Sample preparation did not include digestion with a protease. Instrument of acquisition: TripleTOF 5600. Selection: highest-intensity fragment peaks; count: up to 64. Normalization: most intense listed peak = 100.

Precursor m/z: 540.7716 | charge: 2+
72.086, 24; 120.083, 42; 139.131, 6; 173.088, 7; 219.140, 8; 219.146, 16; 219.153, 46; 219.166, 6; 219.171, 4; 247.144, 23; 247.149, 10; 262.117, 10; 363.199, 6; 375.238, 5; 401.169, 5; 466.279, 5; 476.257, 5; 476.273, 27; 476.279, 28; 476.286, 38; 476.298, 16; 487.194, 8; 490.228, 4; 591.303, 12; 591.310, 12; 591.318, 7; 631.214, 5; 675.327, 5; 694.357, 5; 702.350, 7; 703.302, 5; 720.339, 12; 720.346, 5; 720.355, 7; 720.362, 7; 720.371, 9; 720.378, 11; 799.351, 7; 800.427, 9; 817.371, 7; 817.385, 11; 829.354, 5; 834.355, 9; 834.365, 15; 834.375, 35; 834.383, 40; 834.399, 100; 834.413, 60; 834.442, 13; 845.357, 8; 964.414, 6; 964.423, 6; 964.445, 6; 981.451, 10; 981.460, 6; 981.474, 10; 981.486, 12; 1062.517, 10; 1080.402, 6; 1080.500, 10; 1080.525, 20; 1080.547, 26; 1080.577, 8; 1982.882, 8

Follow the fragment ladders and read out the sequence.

The uncharged mass of the precursor at m/z 540.7716 (2+) is 1079.529 Da.

y ladder as read from the C-terminus, with water plus a proton (19.018) as the base:
y(n) 375.238: +356.220 = residues not identified by this step
y(n) 476.286: +101.048 = T
y(n) 591.310: +115.024 = D
y(n) 720.355: +129.045 = E
y(n) 834.399: +114.044 = N
y(n) 981.460: +147.061 = F
Delta (MH+ - last y): 99.08 = V

b ladder from the N-terminus, baseline proton = 1.007:
b2 247.144: +246.137 = a gap that may be F + V (this step gives no order)
b4 490.228: +243.084 = a gap that may be D + Q, or E + N, or G + W (this step gives no order)

So far the sequence reads VFNEDT(356.220 Da), with masses in place of the unread parts.

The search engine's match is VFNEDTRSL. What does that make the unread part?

356.220 = RSL (calculated 356.217)
Calculated mass 1079.525 Da; observed 1079.529 Da.

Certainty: confident
Labelled peaks:
120.083 → imm(F)
219.146 → a2
247.144 → b2
375.238 → y3
476.286 → y4
490.228 → b4
591.310 → y5
702.350 → y6-H2O
720.355 → y6
817.371 → y7-NH3
834.399 → y7
964.445 → y8-NH3
981.460 → y8